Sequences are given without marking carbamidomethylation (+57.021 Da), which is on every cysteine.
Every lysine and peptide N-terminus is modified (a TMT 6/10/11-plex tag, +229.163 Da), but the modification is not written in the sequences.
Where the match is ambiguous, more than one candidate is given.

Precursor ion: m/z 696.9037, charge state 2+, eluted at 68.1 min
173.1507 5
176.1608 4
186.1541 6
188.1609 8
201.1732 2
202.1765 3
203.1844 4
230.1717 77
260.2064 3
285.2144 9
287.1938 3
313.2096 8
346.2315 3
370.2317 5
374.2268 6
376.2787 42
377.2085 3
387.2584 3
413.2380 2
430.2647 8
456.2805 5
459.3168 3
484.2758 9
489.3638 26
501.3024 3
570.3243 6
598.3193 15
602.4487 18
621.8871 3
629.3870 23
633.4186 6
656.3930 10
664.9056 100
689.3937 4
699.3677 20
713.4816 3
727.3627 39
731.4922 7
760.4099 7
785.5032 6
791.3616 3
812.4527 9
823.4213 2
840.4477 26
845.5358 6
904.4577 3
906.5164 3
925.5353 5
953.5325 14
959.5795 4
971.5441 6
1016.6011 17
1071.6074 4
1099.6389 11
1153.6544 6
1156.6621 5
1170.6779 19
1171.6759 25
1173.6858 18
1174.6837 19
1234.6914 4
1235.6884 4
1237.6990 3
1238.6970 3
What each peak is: 376.2787 (y1) | 489.3638 (y2) | 602.4487 (y3) | 731.4922 (y4) | 845.5358 (y5) | 959.5795 (y6) | 1016.6011 (y7) | 377.2085 (b1) | 791.3616 (b5) | 713.4816 (y4-H2O) | 370.2317 (b2-CH4SO) | 484.2758 (b3-CH4SO) | 598.3193 (b4-CH4SO) | 727.3627 (b5-CH4SO) | 840.4477 (b6-CH4SO) | 953.5325 (b7-CH4SO) | 664.9056 (parent-CH4SO(2+)) | 230.1717 (tag ion)
Peptide call: M[Oxidation]GNNELLK
Match confidence: confident, 99%
Elemental formula: C54[13C]8H107N13[15N]2O18S
Calculated monoisotopic mass: 1391.7848 Da
Precursor error: +5.8 ppm
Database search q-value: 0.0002
Protein's organism: Desulfitobacterium hafniense
Observed mass: 1391.793 Da
Stretches of unproven order: none

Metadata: Source organism: Desulfitobacterium hafniense DCB-2. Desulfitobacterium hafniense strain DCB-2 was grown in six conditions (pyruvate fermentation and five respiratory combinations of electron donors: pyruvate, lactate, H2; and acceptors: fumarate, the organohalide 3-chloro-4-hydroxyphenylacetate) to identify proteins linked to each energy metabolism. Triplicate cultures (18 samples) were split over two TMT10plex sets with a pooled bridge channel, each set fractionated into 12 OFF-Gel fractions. The sample: strain: DCB-2; material: cells; extract: OFF-Gel peptide fraction; fraction: 07. Cleaved with trypsin. Instrument: Orbitrap Fusion Lumos; fragmentation: HCD.